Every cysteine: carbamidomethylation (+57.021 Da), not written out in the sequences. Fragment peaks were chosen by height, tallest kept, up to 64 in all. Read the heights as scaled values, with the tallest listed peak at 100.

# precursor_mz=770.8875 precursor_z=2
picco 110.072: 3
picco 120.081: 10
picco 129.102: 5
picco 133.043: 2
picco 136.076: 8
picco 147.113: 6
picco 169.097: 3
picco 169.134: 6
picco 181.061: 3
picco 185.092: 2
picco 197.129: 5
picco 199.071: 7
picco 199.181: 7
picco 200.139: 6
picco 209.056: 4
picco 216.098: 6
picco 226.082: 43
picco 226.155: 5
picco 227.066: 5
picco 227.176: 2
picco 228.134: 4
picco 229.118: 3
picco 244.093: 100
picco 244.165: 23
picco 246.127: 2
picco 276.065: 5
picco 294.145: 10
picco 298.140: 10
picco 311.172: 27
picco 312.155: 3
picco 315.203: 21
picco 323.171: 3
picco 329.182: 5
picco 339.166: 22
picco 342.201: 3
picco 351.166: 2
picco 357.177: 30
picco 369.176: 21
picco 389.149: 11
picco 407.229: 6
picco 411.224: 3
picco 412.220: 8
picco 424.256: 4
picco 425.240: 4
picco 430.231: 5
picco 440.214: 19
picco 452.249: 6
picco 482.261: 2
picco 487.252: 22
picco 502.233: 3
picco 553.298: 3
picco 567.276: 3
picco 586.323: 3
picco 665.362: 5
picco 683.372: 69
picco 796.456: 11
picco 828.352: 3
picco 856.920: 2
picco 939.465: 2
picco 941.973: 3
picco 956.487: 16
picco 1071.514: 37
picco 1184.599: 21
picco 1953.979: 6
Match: ENIIDCLPVGDAPK
Confidence in the match: 99%
PTMs: only the fixed ones | Calculated monoisotopic mass: 1539.7603 Da | Error: +0.1 ppm | Matched intensity: 81% | Precursor neutral mass: 1539.760 Da | Residues the ladder does not order: E1-N2
Fragment annotation: 147.113 y_1 | 244.165 y_2 | 315.203 y_3 | 430.231 y_4 | 487.252 y_5 | 586.323 y_6 | 683.372 y_7 | 796.456 y_8 | 956.487 y_9 | 1071.514 y_10 | 1184.599 y_11 | 244.093 b_2 | 357.177 b_3 | 129.102 y_1-H2O | 226.155 y_2-H2O | 412.220 y_4-H2O | 665.362 y_7-H2O | 939.465 y_9-NH3 | 226.082 b_2-H2O | 227.066 b_2-NH3 | 339.166 b_3-H2O | 452.249 b_4-H2O | 567.276 b_5-H2O | 216.098 a_2 | 329.182 a_3 | 169.097 AP internal | 169.134 PV-CO internal | 197.129 PV internal | 199.181 II-CO internal | 200.139 NI-CO internal | 227.176 II internal | 228.134 NI internal | 229.118 ID internal | 276.065 DC internal | 342.201 IID internal | 369.176 PVGD internal | 389.149 IDC internal | 440.214 PVGDA internal | 502.233 IIDC internal | 133.043 immonium C(cam)

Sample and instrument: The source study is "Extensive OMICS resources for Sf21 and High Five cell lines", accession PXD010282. Species in the dataset: Spodoptera frugiperda and Trichoplusia ni. Recorded for this sample: strain: Sf21; material: cells; extract: tryptic peptides, high pH reversed-phase prefractionated; method: MaxQuant Andromeda peak list, HCD FTMS. enzyme=trypsin. Charge deconvolution was applied to those fragments whose charge was readable.